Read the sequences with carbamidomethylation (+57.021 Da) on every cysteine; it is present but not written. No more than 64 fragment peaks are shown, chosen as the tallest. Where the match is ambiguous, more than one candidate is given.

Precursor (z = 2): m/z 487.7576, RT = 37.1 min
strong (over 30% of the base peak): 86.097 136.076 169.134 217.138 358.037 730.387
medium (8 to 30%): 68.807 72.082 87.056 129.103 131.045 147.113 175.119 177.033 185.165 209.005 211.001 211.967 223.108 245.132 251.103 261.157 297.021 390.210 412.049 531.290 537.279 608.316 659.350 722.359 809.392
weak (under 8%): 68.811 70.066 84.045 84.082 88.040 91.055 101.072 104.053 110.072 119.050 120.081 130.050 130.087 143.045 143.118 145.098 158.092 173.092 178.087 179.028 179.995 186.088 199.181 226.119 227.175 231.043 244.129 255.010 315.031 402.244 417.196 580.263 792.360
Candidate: LMAQEQVR
Reliability: 99%
Not ruled out: n/a
Mods: none
Calculated mass: 973.5015 Da
Share of listed intensity explained: 26%
Bonds covered: 5 of 7
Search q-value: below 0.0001
From protein: PHD finger protein 3 (Phf3, B2RQG2)
Residues: 132-139
Observed mass: 973.501 Da
Order not fixed by the main ion series: L1-M2, Q6-V7
Peak annotations: 72.082 immonium V, 84.045 immonium E-H2O, 86.097 immonium L/I, 101.072 immonium Q, 104.053 immonium M, 158.092 y1-NH3, 175.119 y1, 217.138 a2, 245.132 b2, 402.244 y3, 531.290 y4, 659.350 y5, 730.387 y6

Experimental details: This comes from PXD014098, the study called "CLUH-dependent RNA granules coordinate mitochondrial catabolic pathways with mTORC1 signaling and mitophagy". In terms of species, the sample is from Mus musculus. Recorded for this sample: material: primary hepatocytes; genotype: liver-specific Cluh knockout. The protease here was trypsin. The spectra come from Q Exactive, and fragmentation was by HCD.